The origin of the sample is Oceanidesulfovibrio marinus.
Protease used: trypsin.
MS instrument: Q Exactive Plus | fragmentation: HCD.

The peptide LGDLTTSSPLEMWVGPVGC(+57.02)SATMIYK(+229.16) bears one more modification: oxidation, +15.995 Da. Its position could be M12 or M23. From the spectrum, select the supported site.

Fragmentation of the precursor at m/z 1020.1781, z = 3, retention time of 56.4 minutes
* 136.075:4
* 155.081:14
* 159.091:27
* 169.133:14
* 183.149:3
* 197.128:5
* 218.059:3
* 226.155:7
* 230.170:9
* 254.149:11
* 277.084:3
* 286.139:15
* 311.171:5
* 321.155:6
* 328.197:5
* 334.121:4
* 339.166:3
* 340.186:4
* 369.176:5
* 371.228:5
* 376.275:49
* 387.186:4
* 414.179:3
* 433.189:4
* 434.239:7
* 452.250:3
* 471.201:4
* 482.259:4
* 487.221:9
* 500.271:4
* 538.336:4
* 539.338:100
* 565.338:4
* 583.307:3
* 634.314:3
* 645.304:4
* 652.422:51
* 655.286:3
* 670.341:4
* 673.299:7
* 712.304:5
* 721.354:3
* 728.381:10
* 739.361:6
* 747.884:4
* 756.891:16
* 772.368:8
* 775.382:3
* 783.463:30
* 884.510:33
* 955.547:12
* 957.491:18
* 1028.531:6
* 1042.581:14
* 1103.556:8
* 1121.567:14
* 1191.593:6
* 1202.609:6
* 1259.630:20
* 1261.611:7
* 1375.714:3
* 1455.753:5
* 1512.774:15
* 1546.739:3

ion(s): y4 at 783.463, y5 at 884.510 and y9 at 1259.630 | fits: M12 | does not fit: M23. Modification site M12, peptide LGDLTTSSPLEM(+15.99)WVGPVGC(+57.02)SATMIYK(+229.16).

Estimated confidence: probable, 90%
Explained peaks: 136.075 (Imm-Y), 155.081 (internal GP), 159.091 (Imm-W), 169.133 (internal PV-CO), 197.128 (internal PV), 218.059 (internal GC(+57.02)), 230.170 (tag ion), 254.149 (internal VGP), 277.084 (internal EM(+15.99)), 286.139 (b3), 311.171 (internal GPVG), 334.121 (internal M(+15.99)W), 340.186 (internal PLE), 376.275 (y1), 387.186 (internal GDLT), 414.179 (internal PVGC(+57.02)), 433.189 (internal M(+15.99)WV), 482.259 (b5-H2O), 487.221 (internal PLEM(+15.99)), 500.271 (b5), 539.338 (y2), 583.307 (b6-H2O), 652.422 (y3), 670.341 (b7-H2O), 673.299 (internal PLEM(+15.99)W), 728.381 (y11²⁺), 747.884 (y12-H2O²⁺), 756.891 (y12²⁺), 772.368 (internal PLEM(+15.99)WV), 775.382 (b8), 783.463 (y4), 884.510 (y5), 955.547 (y6), 1042.581 (y7), 1202.609 (y8), 1259.630 (y9), 1455.753 (y11), 1512.774 (y12), 1546.739 (b14)